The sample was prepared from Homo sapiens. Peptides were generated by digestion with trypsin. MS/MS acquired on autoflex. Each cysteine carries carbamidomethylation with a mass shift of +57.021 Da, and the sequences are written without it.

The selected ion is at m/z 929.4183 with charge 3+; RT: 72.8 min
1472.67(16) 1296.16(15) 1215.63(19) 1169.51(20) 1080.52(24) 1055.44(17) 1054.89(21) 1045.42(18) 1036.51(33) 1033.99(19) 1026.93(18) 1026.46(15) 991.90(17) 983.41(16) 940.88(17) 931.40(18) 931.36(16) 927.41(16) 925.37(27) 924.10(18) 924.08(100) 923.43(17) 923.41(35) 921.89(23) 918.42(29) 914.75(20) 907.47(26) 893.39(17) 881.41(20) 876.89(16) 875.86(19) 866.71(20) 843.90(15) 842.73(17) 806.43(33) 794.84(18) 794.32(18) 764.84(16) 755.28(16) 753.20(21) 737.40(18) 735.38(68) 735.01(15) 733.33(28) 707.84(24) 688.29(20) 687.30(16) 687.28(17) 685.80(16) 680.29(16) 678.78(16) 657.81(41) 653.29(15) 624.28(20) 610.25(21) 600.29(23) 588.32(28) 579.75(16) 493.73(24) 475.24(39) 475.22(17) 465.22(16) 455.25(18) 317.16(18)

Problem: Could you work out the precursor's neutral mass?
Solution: Applying (m/z − 1.00728) × 3 yields 2785.233 Da.

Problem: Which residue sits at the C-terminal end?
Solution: Arginine, symbol R.

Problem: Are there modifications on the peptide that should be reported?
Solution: The answer is no.

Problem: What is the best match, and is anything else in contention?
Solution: LGDYHFYGFGTDVDYETAFIHYR - 99%

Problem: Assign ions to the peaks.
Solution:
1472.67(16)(b13) 1296.16(15)(n/a) 1215.63(19)(n/a) 1169.51(20)(y19^2) 1080.52(24)(n/a) 1055.44(17)(n/a) 1054.89(21)(n/a) 1045.42(18)(n/a) 1036.51(33)(y8) 1033.99(19)(n/a) 1026.93(18)(n/a) 1026.46(15)(b18^2) 991.90(17)(n/a) 983.41(16)(n/a) 940.88(17)(n/a) 931.40(18)(b16-H2O^2) 931.36(16)(n/a) 927.41(16)(n/a) 925.37(27)(n/a) 924.10(18)(n/a) 924.08(100)(n/a) 923.43(17)(n/a) 923.41(35)(p-H2O^3) 921.89(23)(n/a) 918.42(29)(n/a) 914.75(20)(n/a) 907.47(26)(y7) 893.39(17)(n/a) 881.41(20)(n/a) 876.89(16)(n/a) 875.86(19)(b15^2) 866.71(20)(n/a) 843.90(15)(y14^2) 842.73(17)(n/a) 806.43(33)(y6) 794.84(18)(n/a) 794.32(18)(n/a) 764.84(16)(y12^2) 755.28(16)(n/a) 753.20(21)(n/a) 737.40(18)(n/a) 735.38(68)(y5) 735.01(15)(n/a) 733.33(28)(b6) 707.84(24)(n/a) 688.29(20)(n/a) 687.30(16)(b12^2) 687.28(17)(n/a) 685.80(16)(n/a) 680.29(16)(n/a) 678.78(16)(n/a) 657.81(41)(y10^2) 653.29(15)(n/a) 624.28(20)(n/a) 610.25(21)(n/a) 600.29(23)(y9^2) 588.32(28)(y4) 579.75(16)(n/a) 493.73(24)(n/a) 475.24(39)(y3) 475.22(17)(n/a) 465.22(16)(n/a) 455.25(18)(n/a) 317.16(18)(n/a)